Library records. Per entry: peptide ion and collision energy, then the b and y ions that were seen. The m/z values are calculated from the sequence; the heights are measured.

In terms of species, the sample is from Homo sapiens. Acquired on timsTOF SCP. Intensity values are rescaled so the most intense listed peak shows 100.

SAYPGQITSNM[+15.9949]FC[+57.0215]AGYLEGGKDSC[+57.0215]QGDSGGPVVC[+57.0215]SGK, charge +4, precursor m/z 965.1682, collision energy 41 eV
picco 1047.465 int. 59 <y21++>
picco 990.923 int. 67 <y20++>
picco 926.402 int. 18 <y19++>
picco 905.436 int. 48 <b9>
picco 818.404 int. 73 <b8>
picco 746.387 int. 91 <y7>
picco 717.357 int. 58 <b7>
picco 624.288 int. 8 <y13++>
picco 451.197 int. 68 <y4>
picco 322.140 int. 100 <b3>

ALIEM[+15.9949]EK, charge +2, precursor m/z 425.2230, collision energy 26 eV
picco 778.401 int. 30 <y6>
picco 665.317 int. 100 <y5>
picco 574.291 int. 41 <b5>
picco 552.233 int. 50 <y4>
picco 427.255 int. 19 <b4>
picco 423.191 int. 50 <y3>

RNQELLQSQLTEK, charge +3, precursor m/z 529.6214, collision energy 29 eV
picco 1059.604 int. 3 <y9>
picco 946.520 int. 23 <y8>
picco 882.479 int. 30 <b7>
picco 833.436 int. 46 <y7>
picco 754.421 int. 71 <b6>
picco 705.378 int. 59 <y6>
picco 641.337 int. 62 <b5>
picco 618.346 int. 28 <y5>
picco 530.306 int. 18 <y9++>
picco 528.253 int. 100 <b4>
picco 490.287 int. 59 <y4>
picco 417.222 int. 64 <y7++>
picco 399.210 int. 33 <b3>
picco 377.714 int. 17 <b6++>
picco 377.203 int. 53 <y3>
picco 321.172 int. 69 <b5++>
picco 276.155 int. 27 <y2>
picco 271.151 int. 38 <b2>

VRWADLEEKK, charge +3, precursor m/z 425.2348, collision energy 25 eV
picco 999.489 int. 36 <b8>
picco 832.441 int. 33 <y7>
picco 761.404 int. 31 <y6>
picco 741.404 int. 32 <b6>
picco 646.377 int. 56 <y5>
picco 628.320 int. 100 <b5>
picco 587.814 int. 69 <y9++>
picco 564.296 int. 49 <b9++>
picco 533.293 int. 52 <y4>
picco 513.293 int. 49 <b4>
picco 509.764 int. 50 <y8++>
picco 442.256 int. 72 <b3>
picco 404.250 int. 37 <y3>
picco 323.692 int. 59 <y5++>
picco 275.208 int. 45 <y2>
picco 256.177 int. 46 <b2>

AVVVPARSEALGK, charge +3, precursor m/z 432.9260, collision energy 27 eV
picco 928.521 int. 38 <y9>
picco 514.298 int. 8 <y10++>
picco 464.764 int. 100 <y9++>
picco 388.255 int. 43 <y4>
picco 369.250 int. 32 <b4>
picco 317.218 int. 24 <y3>

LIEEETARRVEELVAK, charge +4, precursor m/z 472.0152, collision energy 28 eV
picco 829.939 int. 46 <y14++>
picco 787.456 int. 81 <y7>
picco 784.918 int. 100 <b13++>
picco 765.418 int. 96 <y13++>
picco 728.376 int. 70 <b12++>
picco 585.851 int. 20 <y10++>
picco 317.218 int. 65 <y3>

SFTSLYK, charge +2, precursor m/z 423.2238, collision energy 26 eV
picco 758.408 int. 67 <y6>
picco 611.340 int. 83 <y5>
picco 510.292 int. 61 <y4>
picco 423.260 int. 80 <y3>
picco 423.187 int. 73 <b4>
picco 336.155 int. 89 <b3>
picco 310.176 int. 100 <y2>
picco 235.108 int. 76 <b2>

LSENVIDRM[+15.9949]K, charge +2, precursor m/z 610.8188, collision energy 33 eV
picco 1107.546 int. 45 <y9>
picco 1020.514 int. 44 <y8>
picco 891.472 int. 23 <y7>
picco 777.429 int. 65 <y6>
picco 678.360 int. 59 <y5>
picco 656.361 int. 59 <b6>
picco 565.276 int. 80 <y4>
picco 543.277 int. 33 <b5>
picco 450.249 int. 68 <y3>
picco 444.209 int. 68 <b4>
picco 330.166 int. 54 <b3>
picco 294.148 int. 100 <y2>

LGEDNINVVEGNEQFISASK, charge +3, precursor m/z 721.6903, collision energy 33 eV
picco 1511.697 int. 3 <b14>
picco 1407.711 int. 1 <y13>
picco 1383.639 int. 4 <b13>
picco 1308.643 int. 8 <y12>
picco 1254.596 int. 3 <b12>
picco 1209.575 int. 32 <y11>
picco 1140.553 int. 6 <b11>
picco 1083.532 int. 19 <b10>
picco 1080.532 int. 38 <y10>
picco 1025.490 int. 5 <y19++>
picco 1023.511 int. 8 <y9>
picco 996.979 int. 1 <y18++>
picco 954.489 int. 27 <b9>
picco 932.458 int. 6 <y17++>
picco 909.468 int. 21 <y8>
picco 855.421 int. 100 <b8>
picco 817.923 int. 4 <y15++>
picco 780.425 int. 46 <y7>
picco 761.381 int. 5 <y14++>
picco 756.352 int. 55 <b7>
picco 704.359 int. 4 <y13++>
picco 654.825 int. 10 <y12++>
picco 652.366 int. 39 <y6>
picco 642.309 int. 34 <b6>
picco 605.291 int. 11 <y11++>
picco 540.770 int. 7 <y10++>
picco 529.225 int. 32 <b5>
picco 512.259 int. 6 <y9++>
picco 505.298 int. 35 <y5>
picco 455.237 int. 8 <y8++>
picco 415.182 int. 6 <b4>
picco 392.214 int. 49 <y4>
picco 390.716 int. 6 <y7++>
picco 326.687 int. 6 <y6++>
picco 305.182 int. 12 <y3>
picco 300.155 int. 2 <b3>
picco 234.145 int. 9 <y2>

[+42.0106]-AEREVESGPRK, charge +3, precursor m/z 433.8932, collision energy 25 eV
picco 901.474 int. 58 <y8>
picco 756.352 int. 65 <b6>
picco 673.363 int. 26 <y6>
picco 627.310 int. 46 <b5>
picco 593.812 int. 100 <y10++>
picco 544.320 int. 48 <y5>
picco 528.241 int. 98 <b4>
picco 457.288 int. 63 <y4>
picco 451.241 int. 33 <y8++>
picco 450.707 int. 58 <b8++>
picco 400.267 int. 43 <y3>
picco 399.199 int. 26 <b3>
picco 337.185 int. 55 <y6++>
picco 303.214 int. 60 <y2>

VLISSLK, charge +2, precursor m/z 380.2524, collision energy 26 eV
picco 660.429 int. 100 <y6>
picco 547.345 int. 99 <y5>
picco 434.261 int. 97 <y4>
picco 347.229 int. 77 <y3>
picco 260.197 int. 47 <y2>

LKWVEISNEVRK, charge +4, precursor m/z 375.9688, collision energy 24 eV
picco 732.400 int. 38 <y6>
picco 656.377 int. 58 <b5>
picco 645.368 int. 36 <y5>
picco 630.341 int. 46 <y10++>
picco 531.325 int. 15 <y4>
picco 527.334 int. 5 <b4>
picco 428.266 int. 43 <b3>
picco 423.246 int. 87 <y7++>
picco 402.282 int. 75 <y3>
picco 366.704 int. 100 <y6++>